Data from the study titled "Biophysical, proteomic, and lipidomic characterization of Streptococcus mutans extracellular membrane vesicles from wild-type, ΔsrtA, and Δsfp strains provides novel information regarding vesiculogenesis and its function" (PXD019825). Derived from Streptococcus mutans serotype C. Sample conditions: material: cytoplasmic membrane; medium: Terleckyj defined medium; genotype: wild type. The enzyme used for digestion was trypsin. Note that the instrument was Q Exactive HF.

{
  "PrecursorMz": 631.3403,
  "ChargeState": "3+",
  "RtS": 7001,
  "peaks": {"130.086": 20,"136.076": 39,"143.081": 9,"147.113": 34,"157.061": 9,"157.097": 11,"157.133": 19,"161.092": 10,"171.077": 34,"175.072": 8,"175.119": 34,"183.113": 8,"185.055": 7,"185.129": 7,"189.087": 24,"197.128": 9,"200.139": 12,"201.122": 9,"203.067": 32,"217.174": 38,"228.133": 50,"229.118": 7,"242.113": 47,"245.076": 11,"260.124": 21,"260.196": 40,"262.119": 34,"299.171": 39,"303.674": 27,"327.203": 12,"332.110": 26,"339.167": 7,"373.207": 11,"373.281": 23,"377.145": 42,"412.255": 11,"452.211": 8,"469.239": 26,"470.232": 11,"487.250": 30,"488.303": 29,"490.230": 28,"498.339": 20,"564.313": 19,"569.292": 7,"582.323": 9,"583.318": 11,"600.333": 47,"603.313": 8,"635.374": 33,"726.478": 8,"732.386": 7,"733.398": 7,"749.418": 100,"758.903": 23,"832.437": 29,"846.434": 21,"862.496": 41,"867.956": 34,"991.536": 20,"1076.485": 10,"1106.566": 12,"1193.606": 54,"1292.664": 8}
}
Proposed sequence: STAINLVSDEINFDILK
Assignment confidence: very high
Lower-ranked matches: none
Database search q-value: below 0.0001
Species: Streptococcus mutans
Precursor neutral mass: 1890.999 Da
Peak annotations:
* 147.113 = y1
* 260.196 = y2
* 373.281 = y3
* 488.303 = y4
* 635.374 = y5
* 749.418 = y6
* 862.496 = y7
* 991.536 = y8
* 1106.566 = y9
* 1193.606 = y10
* 1292.664 = y11
* 189.087 = b2
* 260.124 = b3
* 373.207 = b4
* 487.250 = b5
* 600.333 = b6
* 130.086 = y1-NH3
* 732.386 = y6-NH3
* 171.077 = b2-H2O
* 242.113 = b3-H2O
* 469.239 = b5-H2O
* 470.232 = b5-NH3
* 582.323 = b6-H2O
* 583.318 = b6-NH3
* 161.092 = a2
* 157.133 = internal-AI-CO
* 175.072 = internal-SD-CO
* 185.055 = internal-SD-H2O
* 185.129 = internal-AI
* 200.139 = internal-IN-CO
* 201.122 = internal-DI-CO
* 203.067 = internal-SD
* 228.133 = internal-IN
* 229.118 = internal-DI
* 245.076 = internal-DE
* 262.119 = internal-NF
* 299.171 = internal-AIN
* 327.203 = internal-NLV
* 332.110 = internal-SDE
* 377.145 = internal-NFD
* 412.255 = internal-AINL
* 490.230 = internal-INFD